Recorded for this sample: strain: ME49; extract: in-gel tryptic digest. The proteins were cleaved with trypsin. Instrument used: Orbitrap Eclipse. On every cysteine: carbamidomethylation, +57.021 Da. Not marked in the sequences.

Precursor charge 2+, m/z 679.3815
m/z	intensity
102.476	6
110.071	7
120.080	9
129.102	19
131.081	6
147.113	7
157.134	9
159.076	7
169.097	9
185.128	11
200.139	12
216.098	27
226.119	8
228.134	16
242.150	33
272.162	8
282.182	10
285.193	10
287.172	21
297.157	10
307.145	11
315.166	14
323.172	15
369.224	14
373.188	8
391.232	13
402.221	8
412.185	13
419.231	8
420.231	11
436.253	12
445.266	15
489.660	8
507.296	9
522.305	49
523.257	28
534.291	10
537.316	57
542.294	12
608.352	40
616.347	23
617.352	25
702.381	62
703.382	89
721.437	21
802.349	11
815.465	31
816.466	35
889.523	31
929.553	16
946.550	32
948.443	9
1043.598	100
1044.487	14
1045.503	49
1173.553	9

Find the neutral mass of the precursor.
Using (m/z − 1.00728) × 2, the mass is 1356.748 Da.

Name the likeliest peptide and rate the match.
#1 LGGSPGPALAPAPPR: 99%

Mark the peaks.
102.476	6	unknown
110.071	7	unknown
120.080	9	unknown
129.102	19	unknown
131.081	6	unknown
147.113	7	unknown
157.134	9	unknown
159.076	7	unknown
169.097	9	unknown
185.128	11	unknown
200.139	12	a3
216.098	27	unknown
226.119	8	int. GPA
228.134	16	b3
242.150	33	unknown
272.162	8	unknown
282.182	10	int. PAL
285.193	10	unknown
287.172	21	a4
297.157	10	b4-H2O
307.145	11	unknown
315.166	14	b4
323.172	15	int. PGPA
369.224	14	y3
373.188	8	unknown
391.232	13	unknown
402.221	8	unknown
412.185	13	unknown
419.231	8	unknown
420.231	11	unknown
436.253	12	int. PGPAL
445.266	15	y9++
489.660	8	unknown
507.296	9	int. PGPALA
522.305	49	y11++
523.257	28	unknown
534.291	10	unknown
537.316	57	y5
542.294	12	unknown
608.352	40	y6
616.347	23	unknown
617.352	25	unknown
702.381	62	unknown
703.382	89	unknown
721.437	21	y7
802.349	11	unknown
815.465	31	unknown
816.466	35	unknown
889.523	31	y9
929.553	16	unknown
946.550	32	y10
948.443	9	unknown
1043.598	100	y11
1044.487	14	unknown
1045.503	49	unknown
1173.553	9	unknown
Likely interfering peptide: SAGVNIIPASTGAAK (2+), giving y1 147.113, b2 159.076, b3 216.098, y6 534.291, b6 542.294, y8 702.381, y9 815.465